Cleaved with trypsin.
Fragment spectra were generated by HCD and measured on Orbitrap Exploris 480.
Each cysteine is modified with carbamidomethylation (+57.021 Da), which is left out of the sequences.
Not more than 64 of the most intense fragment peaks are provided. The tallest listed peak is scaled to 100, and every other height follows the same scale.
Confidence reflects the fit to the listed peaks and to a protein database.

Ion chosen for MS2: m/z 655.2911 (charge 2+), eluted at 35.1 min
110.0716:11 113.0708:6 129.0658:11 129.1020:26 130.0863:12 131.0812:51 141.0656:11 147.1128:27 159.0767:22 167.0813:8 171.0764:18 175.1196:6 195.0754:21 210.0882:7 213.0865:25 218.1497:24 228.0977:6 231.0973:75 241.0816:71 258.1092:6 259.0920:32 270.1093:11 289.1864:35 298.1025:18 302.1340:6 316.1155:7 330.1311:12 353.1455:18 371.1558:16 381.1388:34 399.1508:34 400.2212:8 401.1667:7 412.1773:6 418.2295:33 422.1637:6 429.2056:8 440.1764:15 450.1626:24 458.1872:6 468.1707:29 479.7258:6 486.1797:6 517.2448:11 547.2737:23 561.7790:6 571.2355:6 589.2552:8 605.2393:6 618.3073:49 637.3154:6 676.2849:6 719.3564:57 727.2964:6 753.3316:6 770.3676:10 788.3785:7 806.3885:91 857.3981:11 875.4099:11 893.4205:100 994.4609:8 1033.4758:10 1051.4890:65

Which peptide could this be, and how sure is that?
1. EEGTSSTAEEAAK (near certain)

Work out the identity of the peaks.
147.1128 = y1 | 218.1497 = y2 | 289.1864 = y3 | 418.2295 = y4 | 547.2737 = y5 | 618.3073 = y6 | 719.3564 = y7 | 806.3885 = y8 | 893.4205 = y9 | 994.4609 = y10 | 1051.4890 = y11 | 259.0920 = b2 | 316.1155 = b3 | 129.1020 = y1-H2O | 130.0863 = y1-NH3 | 400.2212 = y4-H2O | 788.3785 = y8-H2O | 875.4099 = y9-H2O | 1033.4758 = y11-H2O | 517.2448 = y11-H2O^2+ | 241.0816 = b2-H2O | 298.1025 = b3-H2O | 399.1508 = b4-H2O | 486.1797 = b5-H2O | 231.0973 = a2 | 131.0812 = internal GT-CO | 141.0656 = internal GT-H2O | 159.0767 = internal GT | 302.1340 = internal TAE | 330.1311 = internal AEE | 401.1667 = internal AEEA

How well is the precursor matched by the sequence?
The calculated m/z comes out at 655.2913, for an error of -0.4 ppm.